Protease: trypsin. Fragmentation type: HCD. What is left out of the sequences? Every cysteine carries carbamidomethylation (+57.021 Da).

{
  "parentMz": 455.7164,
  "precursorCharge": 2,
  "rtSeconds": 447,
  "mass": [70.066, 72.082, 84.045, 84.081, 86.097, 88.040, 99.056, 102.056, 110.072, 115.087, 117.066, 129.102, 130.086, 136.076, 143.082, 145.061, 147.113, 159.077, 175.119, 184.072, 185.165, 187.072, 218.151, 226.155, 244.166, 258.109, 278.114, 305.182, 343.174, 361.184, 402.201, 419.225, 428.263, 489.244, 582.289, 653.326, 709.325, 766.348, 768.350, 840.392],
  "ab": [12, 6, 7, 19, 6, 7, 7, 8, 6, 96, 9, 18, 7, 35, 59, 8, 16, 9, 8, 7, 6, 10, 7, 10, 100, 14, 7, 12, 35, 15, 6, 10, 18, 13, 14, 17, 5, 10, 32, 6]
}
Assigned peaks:
y1 +K 147.113
y2 +A 218.151
y3 +S 305.182
y4 +N 419.225
y5 +Y 582.289
y6 +A 653.326
y7 +D 768.350
b2 +AA 143.082
b3 +D 258.109
y1-H2O 129.102
y1-NH3 130.086
y4-NH3 402.201
a2 115.087
internal SA 159.077
internal AD 187.072
internal YN 278.114
imm. K-NH3 84.081
imm. D 88.040
imm. Y 136.076
Proposed peptide: AADAYNSAK
Estimated confidence: high
Molecular formula: C38H59N11O15
Matched intensity: 56%
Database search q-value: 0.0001
Observed mass: 909.418 Da
Apparently also in the isolation window: GSGGYQGER/2 at m/z 455.71, with b2 145.061, y1 175.119, y3 361.184, y4 489.244, y6 709.325, y7 766.348